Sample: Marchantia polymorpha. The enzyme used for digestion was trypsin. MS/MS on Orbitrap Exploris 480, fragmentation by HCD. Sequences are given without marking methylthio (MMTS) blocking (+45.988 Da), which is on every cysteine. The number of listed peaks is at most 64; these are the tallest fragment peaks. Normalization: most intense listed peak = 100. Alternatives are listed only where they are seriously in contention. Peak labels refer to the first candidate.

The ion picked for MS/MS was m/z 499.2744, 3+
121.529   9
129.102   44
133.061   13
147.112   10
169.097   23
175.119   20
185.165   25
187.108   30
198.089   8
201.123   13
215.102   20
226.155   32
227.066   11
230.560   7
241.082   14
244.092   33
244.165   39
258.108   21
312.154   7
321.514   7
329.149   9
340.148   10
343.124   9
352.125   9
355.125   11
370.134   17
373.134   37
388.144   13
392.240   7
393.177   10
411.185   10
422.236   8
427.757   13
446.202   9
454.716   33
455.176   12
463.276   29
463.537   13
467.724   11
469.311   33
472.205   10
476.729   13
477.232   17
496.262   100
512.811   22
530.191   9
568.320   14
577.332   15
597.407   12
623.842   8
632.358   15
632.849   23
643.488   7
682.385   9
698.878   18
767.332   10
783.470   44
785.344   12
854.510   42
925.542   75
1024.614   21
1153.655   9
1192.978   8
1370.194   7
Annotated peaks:
y1-H2O: 129.102
y1: 147.112
a2: 187.108
b2: 215.102
y2-H2O: 226.155
internal DQ: 244.092
y2: 244.165
internal QE: 258.108
internal DQE-H2O: 355.125
internal DQE: 373.134
y7++: 392.240
y8++: 427.757
b4-NH3: 455.176
y9++: 463.276
y4: 469.311
b4: 472.205
y10++: 512.811
y11-H2O++: 568.320
y11++: 577.332
y5: 597.407
y12-H2O++: 632.358
y12-NH3++: 632.849
y13++: 698.878
y7: 783.470
y8: 854.510
y9: 925.542
y10: 1024.614
y11: 1153.655
Likeliest peptide: VDQEVAAGEKPKPK (confident, 99%)
Calculated monoisotopic mass: 1494.8042 Da
Observed mass: 1494.801 Da